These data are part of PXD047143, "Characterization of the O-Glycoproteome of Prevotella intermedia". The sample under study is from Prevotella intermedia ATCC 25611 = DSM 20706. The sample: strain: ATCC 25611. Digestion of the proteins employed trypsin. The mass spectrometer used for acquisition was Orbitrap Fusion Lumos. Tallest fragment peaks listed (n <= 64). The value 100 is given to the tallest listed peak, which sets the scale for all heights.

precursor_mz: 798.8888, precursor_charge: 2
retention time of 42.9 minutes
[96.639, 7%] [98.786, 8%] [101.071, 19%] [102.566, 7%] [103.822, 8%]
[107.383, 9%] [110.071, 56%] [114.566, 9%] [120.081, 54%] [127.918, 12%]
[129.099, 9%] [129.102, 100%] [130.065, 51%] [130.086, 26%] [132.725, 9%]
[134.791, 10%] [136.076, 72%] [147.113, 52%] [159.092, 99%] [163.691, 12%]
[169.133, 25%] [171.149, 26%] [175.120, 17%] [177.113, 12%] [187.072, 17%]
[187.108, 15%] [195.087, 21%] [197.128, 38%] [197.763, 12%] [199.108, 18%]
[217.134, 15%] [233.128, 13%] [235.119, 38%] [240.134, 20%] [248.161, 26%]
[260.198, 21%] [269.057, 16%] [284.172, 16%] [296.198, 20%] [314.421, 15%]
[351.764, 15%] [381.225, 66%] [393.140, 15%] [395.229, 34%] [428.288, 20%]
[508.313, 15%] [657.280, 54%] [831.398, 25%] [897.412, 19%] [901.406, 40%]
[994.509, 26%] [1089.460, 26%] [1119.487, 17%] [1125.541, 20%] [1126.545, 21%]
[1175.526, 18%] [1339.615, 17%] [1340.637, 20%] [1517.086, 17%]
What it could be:
1) KEDVMADWNIFTK, probability 99%
PTMs: none
Molecular formula: C72H109N17O22S
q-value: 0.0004
Order not shown by the fragments: K1-V4, A6-N9
Ion assignments:
[96.639, 7%](?) [98.786, 8%](?) [101.071, 19%](?) [102.566, 7%](?) [103.822, 8%](?)
[107.383, 9%](?) [110.071, 56%](?) [114.566, 9%](?) [120.081, 54%](imm(F)) [127.918, 12%](?)
[129.099, 9%](?) [129.102, 100%](y1-H2O+) [130.065, 51%](?) [130.086, 26%](y1-NH3+) [132.725, 9%](?)
[134.791, 10%](?) [136.076, 72%](?) [147.113, 52%](y1+) [159.092, 99%](imm(W)) [163.691, 12%](?)
[169.133, 25%](?) [171.149, 26%](?) [175.120, 17%](?) [177.113, 12%](?) [187.072, 17%](?)
[187.108, 15%](?) [195.087, 21%](?) [197.128, 38%](?) [197.763, 12%](?) [199.108, 18%](?)
[217.134, 15%](?) [233.128, 13%](?) [235.119, 38%](?) [240.134, 20%](b2-H2O+) [248.161, 26%](y2+)
[260.198, 21%](?) [269.057, 16%](?) [284.172, 16%](?) [296.198, 20%](?) [314.421, 15%](?)
[351.764, 15%](?) [381.225, 66%](?) [393.140, 15%](?) [395.229, 34%](y3+) [428.288, 20%](?)
[508.313, 15%](y4+) [657.280, 54%](?) [831.398, 25%](?) [897.412, 19%](?) [901.406, 40%](?)
[994.509, 26%](y8+) [1089.460, 26%](b9+) [1119.487, 17%](?) [1125.541, 20%](y9+) [1126.545, 21%](y9+ iso1)
[1175.526, 18%](?) [1339.615, 17%](?) [1340.637, 20%](?) [1517.086, 17%](?)